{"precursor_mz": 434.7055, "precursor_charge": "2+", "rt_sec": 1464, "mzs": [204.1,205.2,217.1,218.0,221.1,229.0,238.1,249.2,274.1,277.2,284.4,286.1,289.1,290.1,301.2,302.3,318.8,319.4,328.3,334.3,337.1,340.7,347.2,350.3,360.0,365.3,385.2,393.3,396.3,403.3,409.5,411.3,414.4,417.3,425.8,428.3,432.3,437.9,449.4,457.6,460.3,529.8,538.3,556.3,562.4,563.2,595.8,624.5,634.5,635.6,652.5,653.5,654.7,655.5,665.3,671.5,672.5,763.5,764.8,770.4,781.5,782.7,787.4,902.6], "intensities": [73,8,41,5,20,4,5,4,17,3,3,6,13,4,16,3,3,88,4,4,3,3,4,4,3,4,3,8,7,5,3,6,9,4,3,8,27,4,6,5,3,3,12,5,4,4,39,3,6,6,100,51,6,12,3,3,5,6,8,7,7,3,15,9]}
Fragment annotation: {"204.1": "y_2", "217.1": "b_2", "274.1": "b_3", "289.1": "y_5-H2O²⁺", "301.2": "y_3-H2O", "319.4": "y_3", "414.4": "y_4-H2O", "432.3": "y_4", "652.5": "y_6", "653.5": "y_6 13C", "665.3": "b_6", "781.5": "y_7", "782.7": "y_7 13C"}
Proposed peptide: SEGYIDGK
Confidence in the match: almost certain
Mods: none
Chemical formula: C37H57N9O15
Mass error: -1.1 ppm
Residues whose order the peaks leave open: G7-K8

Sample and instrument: Derived from Arabidopsis thaliana. Proteolysis: trypsin. These are HCD spectra acquired on Orbitrap Fusion. Fragments were measured at unit resolution, so match them within 0.5 m/z.